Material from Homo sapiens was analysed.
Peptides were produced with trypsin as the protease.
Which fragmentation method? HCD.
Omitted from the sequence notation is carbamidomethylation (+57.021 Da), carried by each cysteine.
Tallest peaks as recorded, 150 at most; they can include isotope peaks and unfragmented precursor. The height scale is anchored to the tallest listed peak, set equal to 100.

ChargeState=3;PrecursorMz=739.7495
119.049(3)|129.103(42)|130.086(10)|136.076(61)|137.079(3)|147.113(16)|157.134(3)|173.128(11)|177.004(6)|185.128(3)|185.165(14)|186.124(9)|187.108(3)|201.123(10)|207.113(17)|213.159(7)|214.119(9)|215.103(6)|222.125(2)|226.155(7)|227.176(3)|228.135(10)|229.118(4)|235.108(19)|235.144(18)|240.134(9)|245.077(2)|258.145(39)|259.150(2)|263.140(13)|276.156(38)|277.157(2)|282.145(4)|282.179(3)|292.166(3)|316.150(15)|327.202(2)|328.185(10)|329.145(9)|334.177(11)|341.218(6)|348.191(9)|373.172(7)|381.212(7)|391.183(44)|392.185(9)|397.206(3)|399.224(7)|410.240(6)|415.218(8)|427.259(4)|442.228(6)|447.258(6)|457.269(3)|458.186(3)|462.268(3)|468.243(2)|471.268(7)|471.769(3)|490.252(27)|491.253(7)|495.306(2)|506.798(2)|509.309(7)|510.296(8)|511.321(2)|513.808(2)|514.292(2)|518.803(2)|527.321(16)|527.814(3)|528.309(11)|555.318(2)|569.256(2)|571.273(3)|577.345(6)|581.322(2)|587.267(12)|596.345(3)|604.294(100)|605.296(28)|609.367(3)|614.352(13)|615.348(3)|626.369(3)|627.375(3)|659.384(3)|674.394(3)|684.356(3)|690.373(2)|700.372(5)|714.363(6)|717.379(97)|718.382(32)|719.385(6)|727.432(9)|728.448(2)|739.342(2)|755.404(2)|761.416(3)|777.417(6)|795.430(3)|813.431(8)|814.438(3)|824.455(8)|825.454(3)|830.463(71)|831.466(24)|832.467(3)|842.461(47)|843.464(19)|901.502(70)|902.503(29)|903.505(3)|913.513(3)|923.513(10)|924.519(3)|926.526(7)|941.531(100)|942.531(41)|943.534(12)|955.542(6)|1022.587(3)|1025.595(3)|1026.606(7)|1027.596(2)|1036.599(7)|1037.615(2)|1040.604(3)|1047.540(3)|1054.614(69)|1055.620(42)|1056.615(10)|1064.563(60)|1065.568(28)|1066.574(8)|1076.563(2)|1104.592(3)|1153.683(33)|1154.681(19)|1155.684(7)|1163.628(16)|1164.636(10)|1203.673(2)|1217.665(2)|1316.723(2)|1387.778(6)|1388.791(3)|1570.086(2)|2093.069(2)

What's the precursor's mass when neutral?
Multiplying (m/z − 1.00728) by 3 gives a neutral mass of 2216.227 Da.

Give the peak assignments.
| m/z | ion |
|---|---|
| 147.113 | y1 |
| 276.156 | y2 |
| 391.183 | y3 |
| 490.252 | y4 |
| 604.294 | y5 |
| 717.379 | y6 |
| 830.463 | y7 |
| 901.502 | y8 |
| 1064.563 | y9 |
| 1163.628 | y10 |
| 226.155 | b2 |
| 327.202 | b3 |
| 527.321 | b5 |
| 614.352 | b6 |
| 727.432 | b7 |
| 842.461 | b8 |
| 941.531 | b9 |
| 471.268 | b9²⁺ |
| 1054.614 | b10 |
| 527.814 | b10²⁺ |
| 1153.683 | b11 |
| 577.345 | b11²⁺ |
| 1387.778 | b13 |
| 129.103 | y1-H2O |
| 130.086 | y1-NH3 |
| 258.145 | y2-H2O |
| 373.172 | y3-H2O |
| 587.267 | y5-NH3 |
| 813.431 | y7-NH3 |
| 1047.540 | y9-NH3 |
| 410.240 | b4-H2O |
| 509.309 | b5-H2O |
| 510.296 | b5-NH3 |
| 596.345 | b6-H2O |
| 824.455 | b8-H2O |
| 923.513 | b9-H2O |
| 462.268 | b9-H2O²⁺ |
| 1036.599 | b10-H2O |
| 518.803 | b10-H2O²⁺ |
| 157.134 | internal AI-CO |
| 173.128 | internal TV-CO |
| 185.128 | internal AI |
| 185.165 | internal VI-CO |
| 186.124 | internal NV-CO |
| 187.108 | internal VS |
| 201.123 | internal TV |
| 207.113 | internal YA-CO |
| 213.159 | internal VI |
| 214.119 | internal NV |
| 215.103 | internal DV |
| 227.176 | internal IL |
| 228.135 | internal LN |
| 229.118 | internal ID |
| 235.108 | internal YA |
| 235.144 | internal VY-CO |
| 245.077 | internal DE |
| 263.140 | internal VY |
| 316.150 | internal SID |
| 328.185 | internal IDV |
| 329.145 | internal NVD |
| 334.177 | internal VYA |
| 341.218 | internal ILN |
| 348.191 | internal YAI |
| 399.224 | internal PTTV |
| 415.218 | internal VSID |
| 442.228 | internal LNVD |
| 447.258 | internal IVYA |
| 458.186 | internal NVDE |
| 136.076 | imm(Y) |
| 137.079 | imm(Y) isotope |
| 259.150 | y2-H2O isotope |
| 277.157 | y2 isotope |
| 392.185 | y3 isotope |
| 471.769 | b9²⁺ isotope |
| 491.253 | y4 isotope |
| 605.296 | y5 isotope |
| 718.382 | y6 isotope |
| 719.385 | y6 2nd isotope |
| 814.438 | y7-NH3 isotope |
| 825.454 | b8-H2O isotope |
| 831.466 | y7 isotope |
| 832.467 | y7 2nd isotope |
| 843.464 | b8 isotope |
| 902.503 | y8 isotope |
| 903.505 | y8 2nd isotope |
| 924.519 | b9-H2O isotope |
| 942.531 | b9 isotope |
| 943.534 | b9 2nd isotope |
| 1055.620 | b10 isotope |
| 1056.615 | b10 2nd isotope |
| 1065.568 | y9 isotope |
| 1066.574 | y9 2nd isotope |
| 1154.681 | b11 isotope |
| 1155.684 | b11 2nd isotope |
| 1164.636 | y10 isotope |
| 1388.791 | b13 isotope |

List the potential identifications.
KPTTVSIDVIVYAILNVDEK [99%]

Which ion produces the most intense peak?
m/z 604.294 is labelled y5, which refers to the last 5 residues (NVDEK), charge 1+.